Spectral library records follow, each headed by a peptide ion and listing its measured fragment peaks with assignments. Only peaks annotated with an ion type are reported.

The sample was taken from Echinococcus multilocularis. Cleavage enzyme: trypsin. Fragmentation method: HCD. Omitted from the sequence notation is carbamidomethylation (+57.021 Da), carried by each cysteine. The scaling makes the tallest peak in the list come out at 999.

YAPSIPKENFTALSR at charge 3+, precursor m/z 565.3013
120.0812 275 F immonium
136.0757 999 Y immonium
157.0971 132 PS-CO internal
167.0815 205 PS-H2O internal
173.1287 109 SI-CO internal
175.1188 553 y1
183.1128 82 SI-H2O internal
185.0922 418 PS internal
201.1232 115 SI internal
207.1129 625 a2
226.1558 259 PK internal
235.1078 192 b2
262.1508 66 y2
280.1661 164 PSI-H2O internal
298.1762 85 PSI internal
375.2363 119 y3
446.2733 250 y4
533.2853 126 y9 2+
547.3190 324 y5
572.8098 89 y10-H2O 2+
573.3032 118 y10-NH3 2+
581.8148 785 y10 2+
638.3503 71 y11 2+
673.3632 127 y12-NH3 2+
681.8707 62 y12 2+
694.3874 106 y6
808.4265 204 y7
937.4738 331 y8
1065.5747 138 y9
1162.6256 451 y10
Probability: 99%

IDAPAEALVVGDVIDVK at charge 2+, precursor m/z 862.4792
129.1025 499 y1-H2O
130.0864 224 y1-NH3
147.1128 443 y1
201.1230 428 a2
229.1185 999 b2
240.1344 136 APA internal
246.1814 427 y2
272.1245 239 AEA internal
298.1398 658 PAE internal
300.1556 211 b3
328.1871 140 DVI internal
361.2081 343 y3
369.1765 801 APAE internal
371.1912 163 VVGD internal
385.2070 129 AEAL internal
474.2977 202 y4
482.2626 438 PAEAL internal
573.3617 261 y5
581.3320 360 PAEALV internal
668.3202 207 b7
745.4092 788 y7
844.4787 839 y8
943.5462 745 y9
1056.6327 505 y10
1127.6700 384 y11
1256.7108 180 y12
1327.7540 139 y13
1424.8004 128 y14
Probability: 99%